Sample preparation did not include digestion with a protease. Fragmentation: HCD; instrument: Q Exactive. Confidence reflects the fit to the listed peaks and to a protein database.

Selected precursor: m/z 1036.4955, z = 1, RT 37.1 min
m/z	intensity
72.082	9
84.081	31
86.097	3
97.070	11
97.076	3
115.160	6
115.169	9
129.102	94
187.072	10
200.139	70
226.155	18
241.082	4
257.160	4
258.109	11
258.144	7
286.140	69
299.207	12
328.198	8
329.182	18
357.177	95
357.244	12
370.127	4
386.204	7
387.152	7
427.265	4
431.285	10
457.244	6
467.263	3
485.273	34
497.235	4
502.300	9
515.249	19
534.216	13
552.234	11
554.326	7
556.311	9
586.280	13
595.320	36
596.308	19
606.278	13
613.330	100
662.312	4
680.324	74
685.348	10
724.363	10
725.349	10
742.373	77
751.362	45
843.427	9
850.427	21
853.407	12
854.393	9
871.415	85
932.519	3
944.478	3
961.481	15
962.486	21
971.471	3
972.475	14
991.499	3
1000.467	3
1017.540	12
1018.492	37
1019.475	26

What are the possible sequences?
GEVAKQEEF [99%]

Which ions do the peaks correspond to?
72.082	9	imm V
84.081	31	imm K-NH3
86.097	3	?
97.070	11	?
97.076	3	?
115.160	6	?
115.169	9	?
129.102	94	?
187.072	10	b2
200.139	70	int. AK
226.155	18	?
241.082	4	?
257.160	4	int. KQ
258.109	11	int. QE
258.144	7	a3
286.140	69	b3
299.207	12	int. VAK
328.198	8	int. AKQ
329.182	18	a4
357.177	95	b4
357.244	12	?
370.127	4	?
386.204	7	int. KQE
387.152	7	int. QEE
427.265	4	int. VAKQ
431.285	10	?
457.244	6	int. AKQE
467.263	3	b5-H2O
485.273	34	b5
497.235	4	?
502.300	9	?
515.249	19	int. KQEE
534.216	13	y4-H2O
552.234	11	y4
554.326	7	?
556.311	9	?
586.280	13	?
595.320	36	b6-H2O
596.308	19	b6-NH3
606.278	13	?
613.330	100	b6
662.312	4	y5-H2O
680.324	74	y5
685.348	10	?
724.363	10	b7-H2O
725.349	10	b7-NH3
742.373	77	b7
751.362	45	y6
843.427	9	a8
850.427	21	y7
853.407	12	b8-H2O
854.393	9	b8-NH3
871.415	85	b8
932.519	3	?
944.478	3	?
961.481	15	?
962.486	21	?
971.471	3	?
972.475	14	?
991.499	3	?
1000.467	3	?
1017.540	12	?
1018.492	37	prec-H2O
1019.475	26	prec-NH3

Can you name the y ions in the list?
y4, y5, y6 and y7.

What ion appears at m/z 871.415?
At m/z 871.415: b8, corresponding to the first 8 residues (GEVAKQEE), charge 1+.